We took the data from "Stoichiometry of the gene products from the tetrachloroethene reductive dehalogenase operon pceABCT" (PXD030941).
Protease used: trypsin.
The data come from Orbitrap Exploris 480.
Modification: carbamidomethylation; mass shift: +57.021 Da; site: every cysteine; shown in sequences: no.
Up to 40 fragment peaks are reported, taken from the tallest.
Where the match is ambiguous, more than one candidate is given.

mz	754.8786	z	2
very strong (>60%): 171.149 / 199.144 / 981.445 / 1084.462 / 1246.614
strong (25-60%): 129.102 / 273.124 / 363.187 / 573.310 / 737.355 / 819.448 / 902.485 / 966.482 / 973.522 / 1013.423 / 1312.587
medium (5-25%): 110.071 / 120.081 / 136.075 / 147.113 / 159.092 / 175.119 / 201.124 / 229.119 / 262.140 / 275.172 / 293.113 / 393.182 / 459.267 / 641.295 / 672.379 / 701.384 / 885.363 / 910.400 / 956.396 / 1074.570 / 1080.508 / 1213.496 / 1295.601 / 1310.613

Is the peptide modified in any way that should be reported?
Yes. On the peptide: oxidation on M7.

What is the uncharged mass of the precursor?
The calculation (m/z − 1.00728) × 2 returns 1507.743 Da.

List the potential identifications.
VVGDTAM(ox)FVNGLNR [near certain]

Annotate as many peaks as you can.
120.081 → Imm-F
171.149 → a(2)+
175.119 → y(1)+
199.144 → b(2)+
459.267 → y(4)+
573.310 → y(5)+
672.379 → y(6)+
819.448 → y(7)+
902.485 → y(8)-CH4SO+
966.482 → y(8)+
973.522 → y(9)-CH4SO+
1074.570 → y(10)-CH4SO+
1246.614 → y(12)-CH4SO+
1310.613 → y(12)+